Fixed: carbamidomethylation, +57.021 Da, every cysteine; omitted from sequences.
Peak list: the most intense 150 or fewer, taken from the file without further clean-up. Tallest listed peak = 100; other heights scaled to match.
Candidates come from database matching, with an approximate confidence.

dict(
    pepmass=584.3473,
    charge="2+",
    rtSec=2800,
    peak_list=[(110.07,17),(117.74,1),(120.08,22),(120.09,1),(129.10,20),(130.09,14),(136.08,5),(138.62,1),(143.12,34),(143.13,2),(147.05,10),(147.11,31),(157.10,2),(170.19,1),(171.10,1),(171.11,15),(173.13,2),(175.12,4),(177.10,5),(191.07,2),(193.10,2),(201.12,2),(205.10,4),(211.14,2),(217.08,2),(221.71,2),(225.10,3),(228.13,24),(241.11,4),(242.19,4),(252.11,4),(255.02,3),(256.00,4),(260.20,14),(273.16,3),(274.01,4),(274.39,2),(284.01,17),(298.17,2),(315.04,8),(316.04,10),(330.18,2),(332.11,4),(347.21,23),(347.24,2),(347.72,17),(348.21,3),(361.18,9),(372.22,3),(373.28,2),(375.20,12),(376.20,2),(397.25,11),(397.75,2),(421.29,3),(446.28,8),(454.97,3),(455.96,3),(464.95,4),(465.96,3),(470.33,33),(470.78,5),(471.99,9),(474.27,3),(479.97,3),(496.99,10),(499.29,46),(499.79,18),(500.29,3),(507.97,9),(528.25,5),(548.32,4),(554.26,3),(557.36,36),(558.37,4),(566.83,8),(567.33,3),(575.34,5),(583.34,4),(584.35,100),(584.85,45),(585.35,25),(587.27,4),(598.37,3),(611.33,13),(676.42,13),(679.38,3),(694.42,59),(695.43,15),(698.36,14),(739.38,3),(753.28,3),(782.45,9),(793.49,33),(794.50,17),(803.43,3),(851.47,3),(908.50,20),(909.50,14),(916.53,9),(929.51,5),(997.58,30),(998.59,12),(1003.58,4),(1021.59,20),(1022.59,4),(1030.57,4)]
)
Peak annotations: 147.11 [y1+]; 260.20 [y2+]; 373.28 [y3+]; 470.33 [y4+]; 557.36 [y5+]; 694.42 [y6+]; 793.49 [y7+]; 397.25 [y7++]; 470.78 [y8++]; 997.58 [y9+]; 499.29 [y9++]; 171.11 [b2+]; 228.13 [b3+]; 375.20 [b4+]; 474.27 [b5+]; 611.33 [b6+]; 698.36 [b7+]; 908.50 [b9+]; 1021.59 [b10+]; 129.10 [y1-H2O+]; 130.09 [y1-NH3+]; 242.19 [y2-H2O+]; 676.42 [y6-H2O+]; 143.12 [a2+]; 347.21 [a4+]; 446.28 [a5+]; 575.34 [parent-H2O++]; 584.35 [parent++]; 177.10 [int GF-CO]; 205.10 [int GF]; 211.14 [int PL]; 225.10 [int HS]; 298.17 [int SPL]; 110.07 [imm H]; 120.08 [imm F]; 348.21 [a4+ M+1]; 397.75 [y7++ M+1]; 499.79 [y9++ M+1]; 500.29 [y9++ M+2]; 558.37 [y5+ M+1]; 584.85 [parent++ M+1]; 585.35 [parent++ M+2]; 695.43 [y6+ M+1]; 794.50 [y7+ M+1]; 909.50 [b9+ M+1]; 998.59 [y9+ M+1]; 1022.59 [b10+ M+1]
Shortlist:
  GLGFVHSPLLK: 80%
  AVGFVHSPLLK: 15%
More than one sequence is compatible with the scan.
Measured neutral mass: 1166.680 Da

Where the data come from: The sample was taken from Homo sapiens. The proteins had been digested by trypsin. Acquired with HCD fragmentation.